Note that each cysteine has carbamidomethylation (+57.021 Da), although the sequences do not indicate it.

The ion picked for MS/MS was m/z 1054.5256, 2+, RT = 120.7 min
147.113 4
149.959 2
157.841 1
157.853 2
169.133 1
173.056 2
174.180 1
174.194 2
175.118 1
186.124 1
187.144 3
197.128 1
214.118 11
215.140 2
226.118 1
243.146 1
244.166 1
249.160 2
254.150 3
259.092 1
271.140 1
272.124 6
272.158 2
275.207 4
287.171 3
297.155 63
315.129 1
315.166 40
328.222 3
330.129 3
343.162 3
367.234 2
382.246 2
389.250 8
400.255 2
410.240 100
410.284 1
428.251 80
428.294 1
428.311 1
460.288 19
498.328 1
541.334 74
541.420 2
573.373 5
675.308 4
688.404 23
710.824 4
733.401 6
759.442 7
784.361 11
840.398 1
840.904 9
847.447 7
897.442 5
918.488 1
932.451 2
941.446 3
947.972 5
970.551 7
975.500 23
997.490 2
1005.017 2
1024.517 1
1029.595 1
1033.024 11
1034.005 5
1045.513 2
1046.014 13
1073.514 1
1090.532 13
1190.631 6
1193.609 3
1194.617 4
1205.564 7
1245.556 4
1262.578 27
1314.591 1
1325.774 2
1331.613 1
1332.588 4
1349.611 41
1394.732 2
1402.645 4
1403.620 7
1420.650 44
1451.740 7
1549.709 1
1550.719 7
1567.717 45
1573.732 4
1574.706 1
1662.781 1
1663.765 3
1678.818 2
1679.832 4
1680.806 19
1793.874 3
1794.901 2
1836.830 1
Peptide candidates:
1) (carb)-GLTLLFASGDDGANCIANKK: 90%
Mods: carbamylation on the N-terminus | Chemical formula: C89H146N26O31S | Precursor mass error: -0.1 ppm | Bond coverage: 18 of 19
What each peak is: {"y1": 147.113, "int(GD)": 173.056, "a2": 186.124, "int(LT-CO)": 187.144, "int(LT-H2O)": 197.128, "b2": 214.118, "int(LT)": 215.140, "int(NK)": 243.146, "y2": 275.207, "a3": 287.171, "b3-H2O": 297.155, "b3": 315.166, "int(LTL)": 328.222, "y3": 389.250, "a4": 400.255, "b4-H2O": 410.240, "b4": 428.251, "y4": 460.288, "b5": 541.334, "y5": 573.373, "y13++": 675.308, "b6": 688.404, "y14++": 710.824, "y6": 733.401, "b7": 759.442, "y15++": 784.361, "y16++": 840.904, "y7": 847.447, "y17++": 897.442, "y8": 918.488, "y18++": 947.972, "y9": 975.500, "precursor-H2O++": 1045.513, "precursor-NH3++": 1046.014, "y10-NH3": 1073.514, "y10": 1090.532, "y11": 1205.564, "y12-NH3": 1245.556, "y12": 1262.578, "y13-H2O": 1331.613, "y13-NH3": 1332.588, "y13": 1349.611, "y14-H2O": 1402.645, "y14-NH3": 1403.620, "y14": 1420.650, "y15-H2O": 1549.709, "y15": 1567.717, "y16-H2O": 1662.781, "y16-NH3": 1663.765, "y16": 1680.806, "y17": 1793.874}

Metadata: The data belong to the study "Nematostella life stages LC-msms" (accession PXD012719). Taxonomy: Nematostella vectensis. Cleaved with trypsin. Instrument: Q Exactive, HCD.